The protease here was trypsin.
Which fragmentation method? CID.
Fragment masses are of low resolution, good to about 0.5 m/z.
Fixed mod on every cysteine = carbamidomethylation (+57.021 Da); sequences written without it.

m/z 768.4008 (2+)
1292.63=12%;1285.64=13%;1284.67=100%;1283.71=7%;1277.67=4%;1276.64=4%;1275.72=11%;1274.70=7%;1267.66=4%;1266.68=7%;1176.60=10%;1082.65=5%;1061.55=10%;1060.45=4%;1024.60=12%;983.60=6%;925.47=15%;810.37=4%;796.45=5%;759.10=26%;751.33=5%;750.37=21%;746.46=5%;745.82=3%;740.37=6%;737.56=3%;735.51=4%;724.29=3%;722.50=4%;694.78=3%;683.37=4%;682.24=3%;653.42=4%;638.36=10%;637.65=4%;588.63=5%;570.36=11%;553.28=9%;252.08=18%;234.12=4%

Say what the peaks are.
* 1284.67 = b11
* 759.10 = parent-H2O²⁺
* 252.08 = y2
* 925.47 = y8
* 1285.64 = b11 isotope
* 1275.72 = y11
* 638.36 = y11²⁺
* 1176.60 = y10
* 1061.55 = y9
* 553.28 = y5
* 1266.68 = b11-H2O
* 983.60 = b8
* 740.37 = b6
* 1082.65 = b9
* 796.45 = y7
* 234.12 = y2-H2O
* 1276.64 = y11 isotope
* 722.50 = b6-H2O

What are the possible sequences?
FIVDK[Label:13C(6)15N(2)]ENEVSDPK[Label:13C(6)15N(2)]
P(correct): 0.99

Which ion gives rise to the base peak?
You are looking at b11 at m/z 1284.67, which corresponds to the first 11 residues (FIVDKENEVSD), charge 1+.

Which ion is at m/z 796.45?
The signal at m/z 796.45 corresponds to y7, namely the last 7 residues (NEVSDPK), charge 1+.

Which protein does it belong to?
Cell division protein FtsA (ftsA, P63764), residues 131 to 143.

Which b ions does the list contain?
b6, b8, b9 and b11.